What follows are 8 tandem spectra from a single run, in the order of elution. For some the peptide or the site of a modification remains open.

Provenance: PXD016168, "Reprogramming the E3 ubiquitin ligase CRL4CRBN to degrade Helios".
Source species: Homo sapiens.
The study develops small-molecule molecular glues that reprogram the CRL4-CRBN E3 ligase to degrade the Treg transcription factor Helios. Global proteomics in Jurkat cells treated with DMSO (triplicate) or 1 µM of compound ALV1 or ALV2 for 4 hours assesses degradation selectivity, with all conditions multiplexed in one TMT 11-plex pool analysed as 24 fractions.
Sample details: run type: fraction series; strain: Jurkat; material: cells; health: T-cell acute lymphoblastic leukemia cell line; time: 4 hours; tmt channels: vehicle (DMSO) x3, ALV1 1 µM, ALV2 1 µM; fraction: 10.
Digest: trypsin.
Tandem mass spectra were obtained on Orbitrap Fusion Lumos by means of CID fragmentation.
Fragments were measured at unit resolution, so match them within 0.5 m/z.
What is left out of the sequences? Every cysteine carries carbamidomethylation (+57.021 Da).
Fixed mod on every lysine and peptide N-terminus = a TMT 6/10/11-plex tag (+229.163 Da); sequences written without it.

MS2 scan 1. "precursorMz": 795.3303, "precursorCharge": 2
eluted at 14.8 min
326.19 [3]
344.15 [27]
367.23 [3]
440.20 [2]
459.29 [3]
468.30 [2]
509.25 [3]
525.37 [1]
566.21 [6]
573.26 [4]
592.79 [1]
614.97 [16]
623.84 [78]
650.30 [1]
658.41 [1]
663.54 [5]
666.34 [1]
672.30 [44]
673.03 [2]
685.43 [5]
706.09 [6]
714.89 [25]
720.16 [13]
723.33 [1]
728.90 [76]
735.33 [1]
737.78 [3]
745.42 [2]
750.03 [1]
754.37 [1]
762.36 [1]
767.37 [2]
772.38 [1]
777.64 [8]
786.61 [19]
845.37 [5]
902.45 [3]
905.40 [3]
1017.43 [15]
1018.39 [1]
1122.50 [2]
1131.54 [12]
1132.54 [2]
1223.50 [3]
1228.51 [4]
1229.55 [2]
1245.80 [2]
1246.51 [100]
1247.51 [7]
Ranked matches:
  HTGCCGDNDPID - firm, 99%
Theoretical neutral mass: 1588.6449 Da | Share of listed intensity explained: 84% | Order not fixed by the main ion series: none
Peaks accounted for: 326.19 (y3-H2O); 344.15 (y3); 367.23 (b1); 459.29 (y4); 468.30 (b2); 509.25 (b7++); 525.37 (b3); 566.21 (b8++); 573.26 (y5); 614.97 (b9-H2O++); 623.84 (b9++); 672.30 (b10++); 685.43 (b4); 728.90 (b11++); 786.61 (precursor-H2O++); 845.37 (b5); 902.45 (b6); 905.40 (y8); 1017.43 (b7); 1018.39 (b7 isotope); 1131.54 (b8); 1132.54 (b8 isotope); 1223.50 (y11); 1228.51 (b9-H2O); 1246.51 (b9); 1247.51 (b9 isotope)

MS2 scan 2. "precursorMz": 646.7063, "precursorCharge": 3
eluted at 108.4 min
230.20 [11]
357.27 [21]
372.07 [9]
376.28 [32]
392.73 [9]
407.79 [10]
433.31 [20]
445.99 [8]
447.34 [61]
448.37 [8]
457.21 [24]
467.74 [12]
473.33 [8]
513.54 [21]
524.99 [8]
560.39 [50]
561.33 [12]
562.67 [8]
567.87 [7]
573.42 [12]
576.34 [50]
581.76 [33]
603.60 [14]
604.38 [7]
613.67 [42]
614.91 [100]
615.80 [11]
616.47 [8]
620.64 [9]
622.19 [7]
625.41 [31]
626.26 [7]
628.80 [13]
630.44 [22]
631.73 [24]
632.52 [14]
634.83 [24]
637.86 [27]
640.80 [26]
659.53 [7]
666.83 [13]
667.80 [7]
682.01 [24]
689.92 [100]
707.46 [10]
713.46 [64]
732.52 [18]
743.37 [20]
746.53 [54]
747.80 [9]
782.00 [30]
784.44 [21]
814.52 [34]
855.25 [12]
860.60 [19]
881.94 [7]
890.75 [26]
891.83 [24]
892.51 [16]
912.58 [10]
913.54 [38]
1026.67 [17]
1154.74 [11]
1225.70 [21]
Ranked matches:
  VDEAVAVLQAHQ(deam)AK - firm, 99%
Theoretical neutral mass: 1937.0988 Da | Share of listed intensity explained: 44% | Order not fixed by the main ion series: V1-E3, A4-V5
Peaks accounted for: 357.27 (y4++); 376.28 (y1); 392.73 (y5++); 447.34 (y2); 448.37 (y2 isotope); 513.54 (y7++); 573.42 (b3); 576.34 (y3); 613.67 (b10++); 616.47 (a4); 640.80 (precursor-H2O+++); 682.01 (b11++); 713.46 (y4); 743.37 (b5); 746.53 (b12++); 782.00 (b13++); 784.44 (y5); 814.52 (b6); 912.58 (y6); 913.54 (b7); 1026.67 (b8); 1154.74 (b9); 1225.70 (b10)

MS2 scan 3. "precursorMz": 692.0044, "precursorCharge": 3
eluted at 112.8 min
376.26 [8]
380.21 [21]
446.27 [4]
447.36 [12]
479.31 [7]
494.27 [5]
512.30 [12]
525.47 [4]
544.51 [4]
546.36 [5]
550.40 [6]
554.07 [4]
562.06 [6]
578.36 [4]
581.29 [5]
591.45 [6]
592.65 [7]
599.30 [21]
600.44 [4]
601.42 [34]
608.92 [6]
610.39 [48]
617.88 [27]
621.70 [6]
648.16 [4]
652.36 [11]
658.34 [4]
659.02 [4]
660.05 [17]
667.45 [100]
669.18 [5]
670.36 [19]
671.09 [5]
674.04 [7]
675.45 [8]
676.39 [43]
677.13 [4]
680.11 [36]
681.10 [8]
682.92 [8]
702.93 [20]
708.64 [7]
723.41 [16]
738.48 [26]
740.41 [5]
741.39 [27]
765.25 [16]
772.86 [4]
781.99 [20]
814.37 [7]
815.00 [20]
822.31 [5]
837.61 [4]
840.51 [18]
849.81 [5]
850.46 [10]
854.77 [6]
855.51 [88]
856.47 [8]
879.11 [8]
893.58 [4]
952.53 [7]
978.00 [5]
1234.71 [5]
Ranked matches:
  YFEADPPGQVAASPD(-h2o)PTT - tentative, 60%
  YFEADPPGQVAASPDPT(-h2o)T - speculative, 15%
These differ only in where the modification sits.
Peaks accounted for (first sequence): 494.27 (y5-H2O); 512.30 (y5); 581.29 (y6-H2O); 599.30 (y6); 600.44 (y6 isotope); 608.92 (b9-H2O++); 617.88 (b9++); 652.36 (y7-H2O); 667.45 (b10++); 670.36 (y7); 702.93 (b11++); 723.41 (y8-H2O); 738.48 (b12++); 740.41 (b4); 741.39 (y8); 781.99 (b13++); 840.51 (y9); 855.51 (b5); 856.47 (b5 isotope); 879.11 (b15++); 952.53 (b6); 978.00 (b17++); 1234.71 (b9)

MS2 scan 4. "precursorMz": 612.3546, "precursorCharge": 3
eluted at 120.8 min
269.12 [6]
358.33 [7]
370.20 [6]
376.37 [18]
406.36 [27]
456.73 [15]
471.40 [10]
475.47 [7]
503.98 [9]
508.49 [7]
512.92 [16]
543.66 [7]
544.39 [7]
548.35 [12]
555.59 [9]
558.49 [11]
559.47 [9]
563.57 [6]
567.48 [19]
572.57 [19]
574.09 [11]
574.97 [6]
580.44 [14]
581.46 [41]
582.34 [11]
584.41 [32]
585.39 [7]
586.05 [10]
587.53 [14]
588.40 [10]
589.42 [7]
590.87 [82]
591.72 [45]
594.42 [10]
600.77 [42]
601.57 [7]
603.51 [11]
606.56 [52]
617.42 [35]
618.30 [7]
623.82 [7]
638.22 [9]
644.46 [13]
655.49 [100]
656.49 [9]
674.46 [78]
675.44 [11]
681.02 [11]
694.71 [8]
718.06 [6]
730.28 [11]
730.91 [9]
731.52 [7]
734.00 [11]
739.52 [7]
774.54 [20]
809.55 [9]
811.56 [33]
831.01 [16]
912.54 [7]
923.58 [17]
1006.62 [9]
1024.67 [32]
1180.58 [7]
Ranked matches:
  QLLAPGNTHGS(-h2o)FLIR - good, 85%
Theoretical neutral mass: 1834.0416 Da | Share of listed intensity explained: 68% | Order not fixed by the main ion series: P5-G6
Peaks accounted for: 358.33 (b1); 406.36 (y7++); 456.73 (y8++); 471.40 (b2); 503.98 (b8-H2O++); 512.92 (b8++); 548.35 (y4); 567.48 (b3-NH3); 572.57 (b9-H2O++); 581.46 (b9++); 584.41 (b3); 585.39 (b3 isotope); 590.87 (y11++); 606.56 (precursor-H2O+++); 617.42 (y5); 618.30 (y5 isotope); 644.46 (b11++); 655.49 (b4); 656.49 (b4 isotope); 674.46 (y6); 675.44 (y6 isotope); 718.06 (b12++); 739.52 (y14++); 774.54 (b13++); 809.55 (b6); 811.56 (y7); 831.01 (b14++); 912.54 (y8); 923.58 (b7); 1006.62 (b8-H2O); 1024.67 (b8); 1180.58 (y11)

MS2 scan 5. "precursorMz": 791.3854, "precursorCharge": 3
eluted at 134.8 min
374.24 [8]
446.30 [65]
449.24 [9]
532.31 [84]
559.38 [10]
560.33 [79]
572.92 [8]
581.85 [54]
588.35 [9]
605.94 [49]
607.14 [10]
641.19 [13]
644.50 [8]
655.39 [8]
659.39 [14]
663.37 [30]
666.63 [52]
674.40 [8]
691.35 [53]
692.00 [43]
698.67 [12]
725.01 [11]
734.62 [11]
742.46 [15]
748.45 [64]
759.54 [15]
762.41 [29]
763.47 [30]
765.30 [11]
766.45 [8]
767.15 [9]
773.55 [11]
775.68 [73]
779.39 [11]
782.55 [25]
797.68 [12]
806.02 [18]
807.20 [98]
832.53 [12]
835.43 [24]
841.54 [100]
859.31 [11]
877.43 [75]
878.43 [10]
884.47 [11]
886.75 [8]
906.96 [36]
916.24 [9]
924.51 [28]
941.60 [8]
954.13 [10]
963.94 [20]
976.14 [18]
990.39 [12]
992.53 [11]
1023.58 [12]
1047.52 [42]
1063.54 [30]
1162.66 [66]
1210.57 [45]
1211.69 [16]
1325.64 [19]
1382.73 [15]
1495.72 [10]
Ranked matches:
  ETFGVN(deam)NAVYGIDAMNPSSR - good, 90%
  ETFGVNN(deam)AVYGIDAMNPSSR - speculative, 5%
These differ only in where the modification sits.
Theoretical neutral mass: 2371.1317 Da | Share of listed intensity explained: 60% | Order not fixed by the main ion series: E1-V5, N6-N7, P17-R20
Peaks accounted for (first sequence): 446.30 (y4); 532.31 (b8++); 560.33 (y5); 572.92 (b9-H2O++); 581.85 (b9++); 605.94 (y11++); 655.39 (y12++); 663.37 (b10++); 674.40 (y6-NH3); 691.35 (y6); 692.00 (b11++); 762.41 (y7); 763.47 (b5); 832.53 (b14-H2O++); 841.54 (b14++); 877.43 (y8); 906.96 (b15++); 963.94 (b16++); 990.39 (y9); 992.53 (b7); 1047.52 (y10); 1063.54 (b8); 1162.66 (b9); 1210.57 (y11); 1211.69 (y11 isotope); 1325.64 (b10); 1382.73 (b11); 1495.72 (b12)

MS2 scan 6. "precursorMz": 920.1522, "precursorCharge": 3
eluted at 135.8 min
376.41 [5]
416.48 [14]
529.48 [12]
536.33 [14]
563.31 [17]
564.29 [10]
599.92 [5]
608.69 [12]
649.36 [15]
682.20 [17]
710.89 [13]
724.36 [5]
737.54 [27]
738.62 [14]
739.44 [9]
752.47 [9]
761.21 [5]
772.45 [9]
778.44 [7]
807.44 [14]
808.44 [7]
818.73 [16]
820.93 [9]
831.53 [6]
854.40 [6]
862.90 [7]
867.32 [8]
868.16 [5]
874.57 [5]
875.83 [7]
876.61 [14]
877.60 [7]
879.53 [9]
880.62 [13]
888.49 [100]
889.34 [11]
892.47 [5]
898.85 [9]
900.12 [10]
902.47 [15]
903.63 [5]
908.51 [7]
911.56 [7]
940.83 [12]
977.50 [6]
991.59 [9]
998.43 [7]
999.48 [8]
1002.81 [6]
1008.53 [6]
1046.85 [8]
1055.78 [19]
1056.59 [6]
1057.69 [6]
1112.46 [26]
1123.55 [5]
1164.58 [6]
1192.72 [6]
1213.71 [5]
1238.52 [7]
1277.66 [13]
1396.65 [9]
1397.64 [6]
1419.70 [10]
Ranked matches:
  KEDLISAFGTDDQ(deam)TEICK - good, 95%
Theoretical neutral mass: 2757.4351 Da | Share of listed intensity explained: 36% | Order not fixed by the main ion series: K1-D3, S6-A7
Peaks accounted for: 376.41 (y1); 416.48 (b3++); 529.48 (b5++); 536.33 (y2); 608.69 (b7++); 649.36 (y3); 682.20 (b8++); 710.89 (b9++); 772.45 (y11++); 778.44 (y4); 818.73 (b11++); 831.53 (b3); 879.53 (y5); 940.83 (b13++); 1008.53 (y6); 1046.85 (b15-H2O++ or b15-NH3++); 1055.78 (b15++); 1112.46 (b16++); 1123.55 (y7); 1238.52 (y8); 1396.65 (y10); 1397.64 (y10 isotope); 1419.70 (b9)

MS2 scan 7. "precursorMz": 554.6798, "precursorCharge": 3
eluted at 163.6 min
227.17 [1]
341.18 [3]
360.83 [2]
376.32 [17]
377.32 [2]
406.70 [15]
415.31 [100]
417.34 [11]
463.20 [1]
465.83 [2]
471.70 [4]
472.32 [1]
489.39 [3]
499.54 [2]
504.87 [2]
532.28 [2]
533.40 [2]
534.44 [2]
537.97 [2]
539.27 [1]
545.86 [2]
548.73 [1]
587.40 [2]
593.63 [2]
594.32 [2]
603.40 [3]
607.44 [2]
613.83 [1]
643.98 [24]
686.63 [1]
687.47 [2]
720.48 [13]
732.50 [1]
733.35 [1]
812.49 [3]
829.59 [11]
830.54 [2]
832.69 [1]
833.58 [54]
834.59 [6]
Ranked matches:
  YTIIIPENLK - firm, 99%
Theoretical neutral mass: 1661.0169 Da | Share of listed intensity explained: 88% | Order not fixed by the main ion series: Y1-I3, P6-E7
Peaks accounted for: 376.32 (y1); 377.32 (y1 isotope); 406.70 (y5-NH3++ or y5-H2O++); 415.31 (y5++); 417.34 (b5++); 471.70 (y6++); 489.39 (y2); 587.40 (b8++); 603.40 (y3); 607.44 (b3); 643.98 (b9++); 720.48 (b4); 812.49 (y5-NH3); 829.59 (y5); 830.54 (y5 isotope); 833.58 (b5); 834.59 (b5 isotope)

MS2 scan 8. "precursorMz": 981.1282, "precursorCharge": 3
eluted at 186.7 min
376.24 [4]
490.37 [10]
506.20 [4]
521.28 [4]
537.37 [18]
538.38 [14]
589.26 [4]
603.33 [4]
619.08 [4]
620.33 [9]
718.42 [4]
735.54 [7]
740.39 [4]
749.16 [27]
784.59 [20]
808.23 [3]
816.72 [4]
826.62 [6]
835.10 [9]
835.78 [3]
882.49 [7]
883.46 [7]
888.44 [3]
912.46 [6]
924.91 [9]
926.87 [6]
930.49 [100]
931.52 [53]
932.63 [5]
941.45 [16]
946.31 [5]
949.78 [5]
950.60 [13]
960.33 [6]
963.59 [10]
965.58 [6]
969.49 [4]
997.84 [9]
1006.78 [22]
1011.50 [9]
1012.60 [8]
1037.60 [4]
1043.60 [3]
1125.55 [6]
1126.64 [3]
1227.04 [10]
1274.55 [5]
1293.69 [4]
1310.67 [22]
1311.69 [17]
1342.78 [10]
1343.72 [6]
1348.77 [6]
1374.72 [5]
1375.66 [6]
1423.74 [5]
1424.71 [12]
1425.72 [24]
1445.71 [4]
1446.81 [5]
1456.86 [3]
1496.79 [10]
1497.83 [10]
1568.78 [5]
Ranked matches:
  AGYVDFENGQWATDDIPDDLN(deam)SIR - fair, 80%
Peaks accounted for: 490.37 (y4); 521.28 (b3); 603.33 (y5); 620.33 (b4); 718.42 (y6); 735.54 (b5); 749.16 (b11++); 784.59 (b12++); 835.10 (b13++); 882.49 (b6); 883.46 (b14-H2O++); 912.46 (y8-H2O); 930.49 (y8); 931.52 (y8 isotope); 1006.78 (b16++); 1011.50 (b7); 1043.60 (y9); 1125.55 (b8); 1126.64 (b8 isotope); 1227.04 (b20++); 1293.69 (b10-NH3); 1310.67 (b10); 1311.69 (b10 isotope); 1374.72 (y12); 1445.71 (y13); 1496.79 (b11); 1497.83 (b11 isotope)